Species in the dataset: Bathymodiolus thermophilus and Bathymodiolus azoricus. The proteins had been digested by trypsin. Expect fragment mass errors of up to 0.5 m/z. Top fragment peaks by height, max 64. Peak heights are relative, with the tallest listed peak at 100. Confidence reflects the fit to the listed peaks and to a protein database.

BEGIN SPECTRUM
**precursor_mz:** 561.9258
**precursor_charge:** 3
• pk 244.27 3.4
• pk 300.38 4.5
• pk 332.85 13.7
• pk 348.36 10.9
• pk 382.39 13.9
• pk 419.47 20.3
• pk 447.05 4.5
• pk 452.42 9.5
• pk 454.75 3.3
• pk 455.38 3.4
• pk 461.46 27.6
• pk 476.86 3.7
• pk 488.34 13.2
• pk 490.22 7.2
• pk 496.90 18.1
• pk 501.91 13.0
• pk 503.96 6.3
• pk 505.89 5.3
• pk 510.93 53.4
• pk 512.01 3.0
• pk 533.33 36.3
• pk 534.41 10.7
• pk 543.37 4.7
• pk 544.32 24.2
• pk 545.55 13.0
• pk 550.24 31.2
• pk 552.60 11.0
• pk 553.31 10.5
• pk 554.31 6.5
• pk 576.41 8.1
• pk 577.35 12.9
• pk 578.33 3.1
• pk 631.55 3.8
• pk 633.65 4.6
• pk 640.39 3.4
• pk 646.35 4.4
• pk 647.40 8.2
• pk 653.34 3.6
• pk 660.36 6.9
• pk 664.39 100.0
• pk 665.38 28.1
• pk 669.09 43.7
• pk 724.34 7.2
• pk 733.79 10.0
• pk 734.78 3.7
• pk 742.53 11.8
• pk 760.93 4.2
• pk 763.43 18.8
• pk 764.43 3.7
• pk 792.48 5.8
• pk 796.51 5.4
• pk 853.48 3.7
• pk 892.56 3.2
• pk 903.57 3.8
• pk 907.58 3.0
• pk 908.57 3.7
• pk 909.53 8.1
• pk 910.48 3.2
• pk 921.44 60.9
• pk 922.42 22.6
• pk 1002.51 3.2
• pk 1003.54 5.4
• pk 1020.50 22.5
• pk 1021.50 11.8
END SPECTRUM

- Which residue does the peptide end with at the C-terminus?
  That is lysine (K).

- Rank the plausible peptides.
  LSGFGDTNEVMNASNK
ID confidence: very high

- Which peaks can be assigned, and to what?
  {"y2-NH3": 244.27, "y6 2+": 332.85, "y3": 348.36, "y7 2+": 382.39, "b9-H2O 2+": 452.42, "b9 2+": 461.46, "b10-H2O 2+": 501.91, "y9 2+": 503.96, "b10 2+": 510.93, "y5": 533.33, "y5 isotope": 534.41, "b11 2+": 576.41, "b6": 577.35, "b6 isotope": 578.33, "y12 2+": 640.39, "y6-H2O": 646.35, "y6-NH3": 647.40, "y6": 664.39, "y6 isotope": 665.38, "b13 2+": 669.09, "y14 2+": 742.53, "y7": 763.43, "y7 isotope": 764.43, "b8": 792.48, "y8": 892.56, "b9": 921.44, "b9 isotope": 922.42, "b10-H2O": 1002.51, "b10-NH3": 1003.54, "b10": 1020.50, "b10 isotope": 1021.50}

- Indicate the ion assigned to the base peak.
  The ion y6 accounts for m/z 664.39: the last 6 residues (MNASNK), charge 1+.

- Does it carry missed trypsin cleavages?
  No missed sites.

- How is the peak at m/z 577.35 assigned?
  That peak, m/z 577.35, is b6: the first 6 residues (LSGFGD), charge 1+.

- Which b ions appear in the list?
  b6, b8, b9, b10, b11 and b13.